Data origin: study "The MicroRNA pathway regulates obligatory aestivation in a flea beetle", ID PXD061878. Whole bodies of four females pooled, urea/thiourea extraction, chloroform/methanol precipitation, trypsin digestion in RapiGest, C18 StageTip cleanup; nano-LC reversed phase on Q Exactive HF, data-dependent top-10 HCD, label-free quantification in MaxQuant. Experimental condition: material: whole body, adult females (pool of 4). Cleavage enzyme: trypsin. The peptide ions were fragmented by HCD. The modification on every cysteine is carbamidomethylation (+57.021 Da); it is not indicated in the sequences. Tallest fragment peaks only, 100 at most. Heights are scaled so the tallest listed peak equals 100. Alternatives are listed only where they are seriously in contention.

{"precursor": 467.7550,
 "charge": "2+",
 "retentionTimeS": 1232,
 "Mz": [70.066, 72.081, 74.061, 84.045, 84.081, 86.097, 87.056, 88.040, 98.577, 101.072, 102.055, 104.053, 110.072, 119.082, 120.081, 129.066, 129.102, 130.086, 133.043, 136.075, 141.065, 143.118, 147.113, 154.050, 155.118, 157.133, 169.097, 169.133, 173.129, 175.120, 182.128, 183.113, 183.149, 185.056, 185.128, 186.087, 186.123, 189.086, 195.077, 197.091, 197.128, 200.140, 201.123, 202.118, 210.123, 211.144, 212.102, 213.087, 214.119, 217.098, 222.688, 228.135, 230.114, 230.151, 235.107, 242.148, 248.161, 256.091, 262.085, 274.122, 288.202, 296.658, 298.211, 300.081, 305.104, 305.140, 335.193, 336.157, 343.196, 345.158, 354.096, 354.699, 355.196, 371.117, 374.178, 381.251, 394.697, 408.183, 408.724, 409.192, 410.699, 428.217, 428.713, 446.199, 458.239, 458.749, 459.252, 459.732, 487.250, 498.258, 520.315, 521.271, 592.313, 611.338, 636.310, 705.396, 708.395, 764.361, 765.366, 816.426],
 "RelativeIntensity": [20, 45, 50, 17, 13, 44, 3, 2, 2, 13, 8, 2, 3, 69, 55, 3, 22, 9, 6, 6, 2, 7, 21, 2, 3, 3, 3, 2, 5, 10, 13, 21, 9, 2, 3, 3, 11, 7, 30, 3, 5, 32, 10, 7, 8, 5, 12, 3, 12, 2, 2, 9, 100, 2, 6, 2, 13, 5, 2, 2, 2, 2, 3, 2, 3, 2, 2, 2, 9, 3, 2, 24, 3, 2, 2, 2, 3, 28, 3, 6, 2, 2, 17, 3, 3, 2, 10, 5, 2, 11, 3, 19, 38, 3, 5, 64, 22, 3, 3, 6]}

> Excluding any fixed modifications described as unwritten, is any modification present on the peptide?
No modifications to list.

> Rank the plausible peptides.
TQLAICTK
Confidence: 0.98
Could also be: nothing close

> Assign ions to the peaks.
| m/z | ion |
|---|---|
| 74.06 | a1 |
| 84.05 | immonium Q-NH3 |
| 84.08 | immonium K-NH3 |
| 86.10 | immonium L/I |
| 101.07 | immonium Q |
| 129.10 | y1-H2O |
| 130.09 | y1-NH3 |
| 133.04 | immonium C(cam) |
| 147.11 | y1 |
| 202.12 | a2 |
| 212.10 | b2-H2O |
| 213.09 | b2-NH3 |
| 230.11 | b2 |
| 230.15 | y2-H2O |
| 248.16 | y2 |
| 296.66 | y5^2+ |
| 298.21 | LAI internal |
| 343.20 | b3 |
| 345.16 | AIC internal |
| 408.72 | y7-NH3^2+ |
| 458.75 | parent-H2O^2+ |
| 521.27 | y4 |
| 592.31 | y5 |
| 705.40 | y6 |
| 816.43 | y7-NH3 |

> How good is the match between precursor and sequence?
Theory gives m/z 467.7550; the error is then +0.1 ppm.

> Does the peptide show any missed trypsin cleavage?
No missed sites.

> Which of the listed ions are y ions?
y1, y2, y4, y5 and y6.

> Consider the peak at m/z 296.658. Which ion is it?
m/z 296.658 corresponds to y5^2+, i.e. the last 5 residues (AICTK), charge 2+.